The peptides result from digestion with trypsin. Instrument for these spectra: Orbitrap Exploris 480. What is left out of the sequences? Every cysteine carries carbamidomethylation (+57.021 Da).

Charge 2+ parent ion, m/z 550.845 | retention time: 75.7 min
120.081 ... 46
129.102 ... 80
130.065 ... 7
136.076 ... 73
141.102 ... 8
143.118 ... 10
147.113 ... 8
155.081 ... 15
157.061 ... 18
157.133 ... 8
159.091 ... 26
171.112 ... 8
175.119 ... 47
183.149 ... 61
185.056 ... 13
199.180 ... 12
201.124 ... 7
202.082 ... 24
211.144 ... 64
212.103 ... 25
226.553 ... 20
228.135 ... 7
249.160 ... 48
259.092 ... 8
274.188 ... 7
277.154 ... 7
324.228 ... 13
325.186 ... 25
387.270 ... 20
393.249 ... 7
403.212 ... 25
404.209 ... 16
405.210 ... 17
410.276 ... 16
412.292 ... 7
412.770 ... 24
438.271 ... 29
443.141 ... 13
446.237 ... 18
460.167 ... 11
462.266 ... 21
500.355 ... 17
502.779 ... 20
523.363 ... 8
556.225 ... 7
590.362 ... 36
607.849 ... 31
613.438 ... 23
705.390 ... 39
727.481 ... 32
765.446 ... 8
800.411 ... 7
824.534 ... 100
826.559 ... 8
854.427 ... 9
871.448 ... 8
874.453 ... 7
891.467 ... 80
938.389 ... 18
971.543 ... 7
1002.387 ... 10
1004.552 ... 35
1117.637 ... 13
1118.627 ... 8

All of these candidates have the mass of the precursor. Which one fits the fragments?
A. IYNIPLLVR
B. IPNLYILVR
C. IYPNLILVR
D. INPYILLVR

The answer is C, IYPNLILVR.

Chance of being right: 99%
Labelled peaks: 136.076: Imm-Y; 175.119: y(1); 249.160: a(2); 274.188: y(2); 277.154: b(2); 325.186: int. PNL; 387.270: y(3); 412.770: y(7)++; 438.271: int. PNLI; 500.355: y(4); 613.438: y(5); 727.481: y(6); 824.534: y(7)